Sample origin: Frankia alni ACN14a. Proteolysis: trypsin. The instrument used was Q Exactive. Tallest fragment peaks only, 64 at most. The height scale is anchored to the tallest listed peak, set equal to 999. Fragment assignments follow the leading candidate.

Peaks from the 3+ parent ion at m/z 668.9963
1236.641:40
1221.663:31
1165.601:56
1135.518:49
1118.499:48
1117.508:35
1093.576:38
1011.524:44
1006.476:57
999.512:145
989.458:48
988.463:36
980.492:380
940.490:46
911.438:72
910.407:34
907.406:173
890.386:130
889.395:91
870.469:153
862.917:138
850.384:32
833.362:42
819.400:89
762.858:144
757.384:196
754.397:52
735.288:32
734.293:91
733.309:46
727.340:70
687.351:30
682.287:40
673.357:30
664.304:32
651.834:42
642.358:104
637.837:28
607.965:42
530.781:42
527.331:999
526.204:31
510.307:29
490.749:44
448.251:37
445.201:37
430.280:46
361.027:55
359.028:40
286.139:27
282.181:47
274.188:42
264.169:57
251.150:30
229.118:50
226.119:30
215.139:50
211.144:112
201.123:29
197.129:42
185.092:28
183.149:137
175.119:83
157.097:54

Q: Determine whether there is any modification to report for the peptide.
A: No modification to report.

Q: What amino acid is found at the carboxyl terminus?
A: R (arginine).

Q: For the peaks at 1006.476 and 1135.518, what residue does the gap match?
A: Measured gap 129.042 versus residue mass 129.043: a match to glutamate (E).

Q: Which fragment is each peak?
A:
y1 175.119
y2 274.188
y4 430.280
y5 527.331
y5^2 264.169
y6 642.358
y7 757.384
y8 870.469
y9 999.512
b2 226.119
b7 850.384
b8 907.406
b9 1006.476
b10 1135.518
y5-NH3 510.307
b6-H2O 733.309
b6-NH3 734.293
b7-NH3 833.362
b8-H2O 889.395
b8-NH3 890.386
b8-H2O^2 445.201
b9-H2O 988.463
b10-H2O 1117.508
b10-NH3 1118.499
internal-VG 157.097
internal-VE-CO 201.123
internal-VE 229.118
internal-GVE 286.139
internal-HSWD 526.204

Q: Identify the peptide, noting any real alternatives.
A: QPHSWDVGVEIDDPGVVR - 99%

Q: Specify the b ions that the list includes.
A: b2, b7, b8, b9 and b10.